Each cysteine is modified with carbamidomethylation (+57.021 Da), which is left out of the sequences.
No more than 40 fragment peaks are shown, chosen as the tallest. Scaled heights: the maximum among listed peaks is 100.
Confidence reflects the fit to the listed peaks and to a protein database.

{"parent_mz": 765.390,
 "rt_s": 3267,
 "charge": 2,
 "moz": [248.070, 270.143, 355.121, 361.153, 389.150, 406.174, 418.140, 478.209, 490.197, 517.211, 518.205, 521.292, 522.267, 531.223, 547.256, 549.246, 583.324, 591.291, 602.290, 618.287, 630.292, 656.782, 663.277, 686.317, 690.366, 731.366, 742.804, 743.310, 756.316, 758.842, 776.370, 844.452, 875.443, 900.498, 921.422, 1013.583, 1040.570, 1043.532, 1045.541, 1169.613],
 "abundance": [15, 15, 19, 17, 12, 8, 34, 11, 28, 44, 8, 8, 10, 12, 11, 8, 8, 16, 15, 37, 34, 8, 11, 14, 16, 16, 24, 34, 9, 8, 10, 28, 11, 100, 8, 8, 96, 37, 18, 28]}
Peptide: SCIEPVLLAEQDR (prob. 99%)
PTMs: only the fixed ones
Formula: C64H108N18O23S
Cleavages seen: 6 of 12
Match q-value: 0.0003
Stretches of unproven order: S1-C2, P5-V6, A9-R13
Peak assignments: 248.070 = b2, 361.153 = b3, 490.197 = b4, 618.287 = y5, 686.317 = b6, 731.366 = y6, 844.452 = y7, 1040.570 = y9, 1169.613 = y10

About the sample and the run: The sample under study is from Adineta vaga. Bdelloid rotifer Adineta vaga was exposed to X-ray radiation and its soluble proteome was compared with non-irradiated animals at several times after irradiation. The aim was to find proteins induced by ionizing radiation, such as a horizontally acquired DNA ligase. Sample details: material: whole animal soluble protein extract. Digestion enzyme: trypsin. Source instrument: timsTOF Pro.